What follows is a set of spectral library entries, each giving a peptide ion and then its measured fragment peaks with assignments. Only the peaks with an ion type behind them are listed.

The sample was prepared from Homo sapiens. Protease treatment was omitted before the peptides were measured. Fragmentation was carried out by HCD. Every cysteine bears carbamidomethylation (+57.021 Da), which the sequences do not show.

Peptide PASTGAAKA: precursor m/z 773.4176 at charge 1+
169.097 = 4.1 (b2)
200.140 = 4.3 (y2-H2O)
218.150 = 3.4 (y2)
256.129 = 6.5 (b3)
289.188 = 4.8 (y3)
301.151 = 4.7 (internal-TGAA)
317.145 = 3.2 (internal-ASTG)
339.166 = 6.2 (b4-H2O)
357.178 = 5.5 (b4)
360.224 = 4.1 (y4)
396.189 = 3.1 (b5-H2O)
414.199 = 6.6 (b5)
417.246 = 12.5 (y5)
457.241 = 6.5 (a6)
467.225 = 12.4 (b6-H2O)
485.236 = 37.7 (b6)
518.293 = 14.3 (y6)
528.278 = 9.5 (a7)
538.262 = 27.1 (b7-H2O)
556.272 = 65.2 (b7)
605.325 = 20.4 (y7)
666.356 = 4.6 (b8-H2O)
676.362 = 3.3 (y8)
684.367 = 100.0 (b8)
755.406 = 69.8 (p-H2O)
Assignment confidence: 0.99